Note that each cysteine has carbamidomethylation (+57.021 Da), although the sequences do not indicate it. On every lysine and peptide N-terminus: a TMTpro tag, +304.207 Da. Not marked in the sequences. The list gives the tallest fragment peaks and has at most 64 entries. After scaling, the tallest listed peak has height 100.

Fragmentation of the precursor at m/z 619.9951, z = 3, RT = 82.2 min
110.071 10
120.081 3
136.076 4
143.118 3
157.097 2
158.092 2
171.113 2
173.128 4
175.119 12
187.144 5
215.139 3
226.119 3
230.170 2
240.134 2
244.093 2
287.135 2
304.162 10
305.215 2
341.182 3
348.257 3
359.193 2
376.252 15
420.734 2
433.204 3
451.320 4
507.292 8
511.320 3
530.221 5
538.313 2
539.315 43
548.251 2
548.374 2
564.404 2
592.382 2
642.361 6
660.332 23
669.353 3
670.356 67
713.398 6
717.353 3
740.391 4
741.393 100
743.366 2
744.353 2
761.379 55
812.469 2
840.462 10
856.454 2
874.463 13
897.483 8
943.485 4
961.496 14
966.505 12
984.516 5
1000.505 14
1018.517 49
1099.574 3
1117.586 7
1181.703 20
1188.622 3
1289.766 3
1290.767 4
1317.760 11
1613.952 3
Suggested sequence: AYMAVGSLTINEER
Conf.: 0.99
PTMs: only the fixed ones | Backbone bonds with an ion: 12 of 13 | From protein: Glutamate receptor ionotropic, NMDA 2B (Grin2b, Q00960) | Taxon: Rattus norvegicus | Residues whose order the peaks leave open: I10-N11
Explained peaks: 175.12 = y1 | 304.16 = y2 | 433.20 = y3 | 660.33 = y5 | 761.38 = y6 | 874.46 = y7 | 961.50 = y8 | 1018.52 = y9 | 1117.59 = y10 | 1188.62 = y11 | 376.25 = b1 | 539.32 = b2 | 670.36 = b3 | 741.39 = b4 | 840.46 = b5 | 897.48 = b6 | 984.52 = b7 | 158.09 = y1-NH3 | 287.14 = y2-NH3 | 530.22 = y4-NH3 | 743.37 = y6-H2O | 744.35 = y6-NH3 | 856.45 = y7-H2O | 943.49 = y8-H2O | 1000.51 = y9-H2O | 1099.57 = y10-H2O | 966.51 = b7-H2O | 348.26 = a1 | 511.32 = a2 | 642.36 = a3 | 713.40 = a4 | 812.47 = a5 | 143.12 = internal-AV-CO | 157.10 = internal-VG | 171.11 = internal-AV | 187.14 = internal-LT-CO | 215.14 = internal-LT | 244.09 = internal-NE | 359.19 = internal-GSLT | 136.08 = immonium Y | 305.22 = cleaved tag

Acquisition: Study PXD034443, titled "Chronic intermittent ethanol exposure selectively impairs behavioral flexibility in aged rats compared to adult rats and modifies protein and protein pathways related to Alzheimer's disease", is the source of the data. Organism: Rattus norvegicus. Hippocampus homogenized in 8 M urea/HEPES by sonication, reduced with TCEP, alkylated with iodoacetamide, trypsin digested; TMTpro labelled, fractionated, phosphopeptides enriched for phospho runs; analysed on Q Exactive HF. Sample conditions: material: hippocampus; time: young adult (8 weeks old at start); tmt mix: ethanol gavage and water gavage rats; fraction: 4. enzyme=trypsin. Measured on Q Exactive HF.